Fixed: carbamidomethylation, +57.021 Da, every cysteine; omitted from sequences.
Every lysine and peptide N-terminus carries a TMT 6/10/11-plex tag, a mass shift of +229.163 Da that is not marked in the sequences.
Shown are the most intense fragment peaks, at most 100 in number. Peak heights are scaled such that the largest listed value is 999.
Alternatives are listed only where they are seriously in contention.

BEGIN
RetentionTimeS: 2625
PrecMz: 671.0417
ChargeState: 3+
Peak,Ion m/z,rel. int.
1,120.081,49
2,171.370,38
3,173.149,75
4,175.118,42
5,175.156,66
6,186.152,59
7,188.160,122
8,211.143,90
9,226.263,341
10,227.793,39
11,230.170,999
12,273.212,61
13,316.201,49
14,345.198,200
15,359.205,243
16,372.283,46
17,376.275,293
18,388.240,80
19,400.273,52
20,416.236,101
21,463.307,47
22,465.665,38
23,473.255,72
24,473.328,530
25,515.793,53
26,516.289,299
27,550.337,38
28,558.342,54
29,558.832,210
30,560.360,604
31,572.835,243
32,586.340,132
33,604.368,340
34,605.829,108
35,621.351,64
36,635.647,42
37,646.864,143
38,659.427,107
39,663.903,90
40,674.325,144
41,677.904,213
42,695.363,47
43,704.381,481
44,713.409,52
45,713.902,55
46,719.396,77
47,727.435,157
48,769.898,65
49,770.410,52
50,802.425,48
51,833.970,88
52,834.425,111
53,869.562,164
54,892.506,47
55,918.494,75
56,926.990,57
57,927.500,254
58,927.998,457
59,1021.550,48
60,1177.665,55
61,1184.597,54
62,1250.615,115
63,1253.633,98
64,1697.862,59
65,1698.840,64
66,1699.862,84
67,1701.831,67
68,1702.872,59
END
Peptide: DAGLSFKDDMPK (prob. 0.99)
Modifications: only the fixed ones | Precursor mass error: -1.6 ppm | Explained intensity: 40% | Cleavages seen: 9 of 11 | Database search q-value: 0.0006 | From protein: Pre-mRNA-splicing factor RBM22 (RBM22, Q9NW64) | Species: Homo sapiens
Interpreted peaks: 120.081 (imm F), 230.170 (whole tag), 345.198 (b1), 376.275 (y1), 388.240 (a2), 416.236 (b2), 473.255 (b3), 473.328 (y2), 558.342 (a4), 586.340 (b4), 604.368 (y3), 646.864 (b8++), 704.381 (b9++), 719.396 (y4), 769.898 (b10++), 802.425 (b6-H2O), 833.970 (y11++), 834.425 (y5)

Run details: Sample source (organism): Homo sapiens. Experimental condition: strain: SaOS-2; material: osteosarcoma cells; tmt mix: MST4 overexpression and empty vector control, three replicates each. The proteins had been digested by trypsin. Acquisition details: instrument Orbitrap Fusion, fragmentation HCD.